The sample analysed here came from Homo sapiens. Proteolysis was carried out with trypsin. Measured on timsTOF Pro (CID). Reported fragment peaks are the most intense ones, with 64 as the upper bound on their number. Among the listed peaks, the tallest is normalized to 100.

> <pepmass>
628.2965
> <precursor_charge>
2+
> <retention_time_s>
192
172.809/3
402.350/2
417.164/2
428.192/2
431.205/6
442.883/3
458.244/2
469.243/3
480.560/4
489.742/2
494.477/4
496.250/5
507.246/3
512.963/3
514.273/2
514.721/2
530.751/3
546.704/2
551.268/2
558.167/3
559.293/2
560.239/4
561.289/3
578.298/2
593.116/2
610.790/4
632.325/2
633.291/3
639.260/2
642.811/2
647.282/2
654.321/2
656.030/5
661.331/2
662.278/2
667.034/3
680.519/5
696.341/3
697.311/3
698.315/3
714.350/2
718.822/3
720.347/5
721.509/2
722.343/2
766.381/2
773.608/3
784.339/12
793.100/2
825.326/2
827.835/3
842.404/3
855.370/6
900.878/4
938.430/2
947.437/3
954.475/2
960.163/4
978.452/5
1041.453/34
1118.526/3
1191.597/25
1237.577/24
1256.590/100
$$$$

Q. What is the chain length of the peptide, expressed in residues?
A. It has 10 residues.

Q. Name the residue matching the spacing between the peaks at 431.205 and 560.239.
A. Gap 129.034: glutamate (E), residue mass 129.043.

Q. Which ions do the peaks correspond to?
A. 431.21 is y3 +KM(ox)H | 560.24 is y4 +E | 697.31 is y5 +H | 784.34 is y6 +S | 855.37 is y7 +A | 428.19 is y7++ | 1041.45 is y8 +W | 559.29 is b5 | 696.34 is b6 +H | 496.25 is y4-CH4SO

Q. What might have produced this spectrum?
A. LTWASHEKM(ox)H (confidence 0.98)